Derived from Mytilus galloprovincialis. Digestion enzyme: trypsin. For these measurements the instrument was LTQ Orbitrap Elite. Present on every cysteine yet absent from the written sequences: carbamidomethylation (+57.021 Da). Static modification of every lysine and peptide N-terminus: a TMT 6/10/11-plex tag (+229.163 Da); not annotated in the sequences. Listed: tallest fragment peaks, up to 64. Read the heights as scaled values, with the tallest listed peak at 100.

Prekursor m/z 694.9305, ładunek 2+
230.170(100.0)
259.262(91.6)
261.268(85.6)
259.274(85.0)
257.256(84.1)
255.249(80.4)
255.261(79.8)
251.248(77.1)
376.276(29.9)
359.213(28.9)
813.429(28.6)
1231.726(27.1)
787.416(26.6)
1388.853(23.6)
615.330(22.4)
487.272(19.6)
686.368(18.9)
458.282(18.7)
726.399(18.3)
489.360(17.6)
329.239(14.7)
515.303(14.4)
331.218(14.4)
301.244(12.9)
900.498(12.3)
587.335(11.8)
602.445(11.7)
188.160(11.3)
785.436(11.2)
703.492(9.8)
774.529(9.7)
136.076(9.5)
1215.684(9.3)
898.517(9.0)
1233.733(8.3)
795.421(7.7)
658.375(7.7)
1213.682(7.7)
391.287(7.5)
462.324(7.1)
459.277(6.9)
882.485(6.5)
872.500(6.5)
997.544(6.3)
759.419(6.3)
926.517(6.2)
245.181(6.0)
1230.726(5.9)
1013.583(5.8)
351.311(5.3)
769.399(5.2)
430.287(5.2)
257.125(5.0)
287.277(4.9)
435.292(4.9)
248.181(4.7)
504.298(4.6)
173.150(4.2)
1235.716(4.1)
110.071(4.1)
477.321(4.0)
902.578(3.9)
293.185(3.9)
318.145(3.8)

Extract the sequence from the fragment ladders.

Charge 2+ and m/z 694.9305 put the neutral mass of the precursor at 1387.846 Da.

y ladder, starting at 19.018 for water plus a proton, read from the C-terminus:
y1 376.276: +357.258 = K(+229.16)
y2 489.360: +113.084 = L/I
y3 602.445: +113.085 = L/I
y4 703.492: +101.047 = T
y5 774.529: +71.037 = A
Step from the last y ion to MH+: 614.32 = residues left unassigned

b series from the N-terminal end, starting value H+ (1.007):
b1 359.213: +358.206 = E with the terminal +229.16
b2 487.272: +128.059 = Q
b3 615.330: +128.058 = Q
b4 686.368: +71.038 = A
b5 787.416: +101.048 = T
b6 900.498: +113.082 = L/I
b7 1013.583: +113.085 = L/I
Gap between the last b ion and the whole peptide (MH+, less water): 357.26 = K(+229.16)

It matches EQQATLLK, which is 1387.844 Da by calculation. The mass differences alone cannot distinguish L from I.

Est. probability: 0.99
Identified fragments: y1 376.28; y2 489.36; y3 602.45; y4 703.49; y5 774.53; b1 359.21; b2 487.27; b3 615.33; b4 686.37; b5 787.42; b6 900.50; b7 1013.58; b5-18 769.40; b6-18 882.49; a1 331.22; a2 459.28; a3 587.34; a4 658.38; a5 759.42; a6 872.50; prec 1388.85; intact tag 230.17